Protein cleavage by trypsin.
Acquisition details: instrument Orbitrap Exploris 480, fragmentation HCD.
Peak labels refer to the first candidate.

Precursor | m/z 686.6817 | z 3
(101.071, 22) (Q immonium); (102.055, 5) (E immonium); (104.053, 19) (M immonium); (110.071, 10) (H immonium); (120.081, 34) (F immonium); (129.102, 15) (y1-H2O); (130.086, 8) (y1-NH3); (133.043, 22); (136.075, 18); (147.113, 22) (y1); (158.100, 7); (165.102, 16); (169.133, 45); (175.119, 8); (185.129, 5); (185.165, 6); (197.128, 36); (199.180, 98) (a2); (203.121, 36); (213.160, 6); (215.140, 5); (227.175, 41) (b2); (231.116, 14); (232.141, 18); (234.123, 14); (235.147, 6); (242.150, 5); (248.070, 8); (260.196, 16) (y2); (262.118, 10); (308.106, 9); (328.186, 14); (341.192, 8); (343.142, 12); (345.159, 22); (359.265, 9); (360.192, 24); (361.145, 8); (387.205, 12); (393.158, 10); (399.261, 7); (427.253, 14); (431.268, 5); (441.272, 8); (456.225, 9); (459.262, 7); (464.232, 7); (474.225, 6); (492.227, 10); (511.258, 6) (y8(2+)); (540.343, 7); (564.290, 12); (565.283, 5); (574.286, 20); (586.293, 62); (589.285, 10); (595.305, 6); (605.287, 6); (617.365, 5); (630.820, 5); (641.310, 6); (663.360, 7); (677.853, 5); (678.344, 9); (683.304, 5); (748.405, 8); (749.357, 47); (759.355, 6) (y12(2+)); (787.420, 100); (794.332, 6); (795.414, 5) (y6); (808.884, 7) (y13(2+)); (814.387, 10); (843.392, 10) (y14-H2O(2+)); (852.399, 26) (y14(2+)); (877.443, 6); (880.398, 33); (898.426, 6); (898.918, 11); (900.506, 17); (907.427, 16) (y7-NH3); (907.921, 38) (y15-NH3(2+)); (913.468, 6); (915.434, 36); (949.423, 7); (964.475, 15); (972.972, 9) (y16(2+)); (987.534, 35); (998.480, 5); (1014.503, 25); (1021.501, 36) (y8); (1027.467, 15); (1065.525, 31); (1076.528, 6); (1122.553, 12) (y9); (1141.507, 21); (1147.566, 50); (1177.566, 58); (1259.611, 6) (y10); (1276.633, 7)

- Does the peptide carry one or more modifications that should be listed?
  Modifications to report: none.

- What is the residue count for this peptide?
  17 amino acid residues.

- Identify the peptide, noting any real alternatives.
  LLQSVEEHTPEMQEFIK (99%)
Probable co-eluting peptide: MVNFMYPAADGR/2 at m/z 686.31, with 175.119 [y1], 231.116 [b2], 232.141 [y2], 345.159 [b3], 492.227 [b4], 586.293 [y6], 749.357 [y7], 880.398 [y8], 1027.467 [y9], 1141.507 [y10]